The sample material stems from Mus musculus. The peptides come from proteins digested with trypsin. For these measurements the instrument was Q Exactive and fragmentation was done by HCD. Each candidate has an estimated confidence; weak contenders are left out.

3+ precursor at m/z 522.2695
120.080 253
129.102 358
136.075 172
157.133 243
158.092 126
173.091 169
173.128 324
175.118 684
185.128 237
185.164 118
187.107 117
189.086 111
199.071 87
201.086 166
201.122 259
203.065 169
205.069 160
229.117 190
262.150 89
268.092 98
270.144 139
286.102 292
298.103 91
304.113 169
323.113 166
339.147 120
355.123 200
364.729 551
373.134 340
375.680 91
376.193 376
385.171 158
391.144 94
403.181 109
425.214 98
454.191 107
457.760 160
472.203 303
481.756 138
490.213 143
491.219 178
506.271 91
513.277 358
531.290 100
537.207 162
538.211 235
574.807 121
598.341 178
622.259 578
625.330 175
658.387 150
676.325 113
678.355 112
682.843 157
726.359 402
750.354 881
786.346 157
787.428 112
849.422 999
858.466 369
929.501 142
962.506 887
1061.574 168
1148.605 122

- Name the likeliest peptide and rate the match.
  * ISDTSVIVKMDNSR	0.99

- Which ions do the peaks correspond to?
  175.12 = y(1); 262.15 = y(2); 376.19 = y(3); 491.22 = y(4); 622.26 = y(5); 750.35 = y(6); 375.68 = y(6)²⁺; 849.42 = y(7); 425.21 = y(7)²⁺; 962.51 = y(8); 481.76 = y(8)²⁺; 1061.57 = y(9); 531.29 = y(9)²⁺; 1148.61 = y(10); 574.81 = y(10)²⁺; 625.33 = y(11)²⁺; 682.84 = y(12)²⁺; 726.36 = y(13)²⁺; 201.12 = b(2); 158.09 = y(1)-NH3; 173.13 = a(2); 187.11 = int. SV; 189.09 = int. TS; 203.07 = int. SD; 286.10 = int. SDT-H2O; 304.11 = int. SDT; 391.14 = int. SDTS; 403.18 = int. DTSV

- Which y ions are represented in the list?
  y1, y2, y3, y4, y5, y6, y7, y8, y9, y10, y11, y12 and y13.

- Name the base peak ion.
  The ion y(7) gives the peak at m/z 849.422; it corresponds to the last 7 residues (VKMDNSR), charge 1+.

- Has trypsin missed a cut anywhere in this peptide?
  Number missed: 1, directly after K9.